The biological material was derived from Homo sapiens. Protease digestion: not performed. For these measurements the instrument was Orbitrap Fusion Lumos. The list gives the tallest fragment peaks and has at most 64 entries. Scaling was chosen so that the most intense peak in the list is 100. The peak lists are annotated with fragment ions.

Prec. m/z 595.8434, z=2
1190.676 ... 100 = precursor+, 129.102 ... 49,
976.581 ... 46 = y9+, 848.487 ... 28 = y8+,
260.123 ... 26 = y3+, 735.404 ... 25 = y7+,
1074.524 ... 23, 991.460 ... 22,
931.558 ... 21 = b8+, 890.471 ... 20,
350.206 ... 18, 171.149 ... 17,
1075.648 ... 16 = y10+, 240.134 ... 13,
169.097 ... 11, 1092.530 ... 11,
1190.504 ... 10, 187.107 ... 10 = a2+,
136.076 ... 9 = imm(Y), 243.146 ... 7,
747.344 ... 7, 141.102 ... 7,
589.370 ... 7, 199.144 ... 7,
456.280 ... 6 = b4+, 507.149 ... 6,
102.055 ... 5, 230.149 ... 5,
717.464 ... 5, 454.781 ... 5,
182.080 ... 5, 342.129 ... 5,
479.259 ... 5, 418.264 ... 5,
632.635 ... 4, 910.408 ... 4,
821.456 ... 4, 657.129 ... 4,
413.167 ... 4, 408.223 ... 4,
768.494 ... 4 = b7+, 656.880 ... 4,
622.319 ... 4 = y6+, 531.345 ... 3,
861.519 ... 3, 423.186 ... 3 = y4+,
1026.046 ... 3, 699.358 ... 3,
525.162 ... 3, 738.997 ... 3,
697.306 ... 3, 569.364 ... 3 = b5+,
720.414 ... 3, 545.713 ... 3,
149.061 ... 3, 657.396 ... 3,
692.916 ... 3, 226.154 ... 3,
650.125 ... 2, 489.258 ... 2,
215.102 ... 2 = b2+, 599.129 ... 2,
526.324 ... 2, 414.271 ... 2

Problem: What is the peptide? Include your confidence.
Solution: DVKIIKAYPSG (prob. 0.99)

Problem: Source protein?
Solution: Peptidyl-prolyl cis-trans isomerase-like 1 (PPIL1, Q9Y3C6), residues 156 to 166.